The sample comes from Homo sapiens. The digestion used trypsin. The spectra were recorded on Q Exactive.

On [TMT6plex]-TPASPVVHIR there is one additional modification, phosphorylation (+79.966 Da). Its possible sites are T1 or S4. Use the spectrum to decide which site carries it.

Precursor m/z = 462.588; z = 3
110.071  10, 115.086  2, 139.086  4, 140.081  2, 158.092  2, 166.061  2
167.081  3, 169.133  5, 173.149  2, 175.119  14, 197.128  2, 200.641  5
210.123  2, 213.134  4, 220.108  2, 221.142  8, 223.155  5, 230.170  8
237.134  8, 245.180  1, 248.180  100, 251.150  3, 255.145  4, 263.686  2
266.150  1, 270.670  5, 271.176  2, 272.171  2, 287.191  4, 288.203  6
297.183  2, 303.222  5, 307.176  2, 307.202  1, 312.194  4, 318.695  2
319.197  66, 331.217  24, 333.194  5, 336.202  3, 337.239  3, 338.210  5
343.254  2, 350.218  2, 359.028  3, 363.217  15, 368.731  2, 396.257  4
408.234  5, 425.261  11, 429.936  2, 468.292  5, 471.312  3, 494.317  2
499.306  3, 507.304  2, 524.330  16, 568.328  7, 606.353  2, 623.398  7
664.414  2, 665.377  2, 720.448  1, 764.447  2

The residue carrying it is S4: [TMT6plex]-TPAS[Phospho]PVVHIR. The observation of b(1) at 331.217 and b(3) at 499.306 is consistent with S4 and inconsistent with T1.

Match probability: 99%
Fragment annotation: 331.217: b(1), 524.330: y(4), 175.119: y(1), 425.261: y(3), 110.071: Imm-H, 230.170: tag ion, 568.328: b(4)-H3PO4, 623.398: y(5), 288.203: y(2), 408.234: y(3)-NH3, 303.222: a(1), 213.134: y(3)²⁺, 499.306: b(3), 336.202: int(VVH), 471.312: a(3), 350.218: int(VHI), 271.176: y(2)-NH3, 665.377: b(5)-H3PO4, 158.092: y(1)-NH3, 507.304: y(4)-NH3, 764.447: b(6)-H3PO4, 720.448: y(6)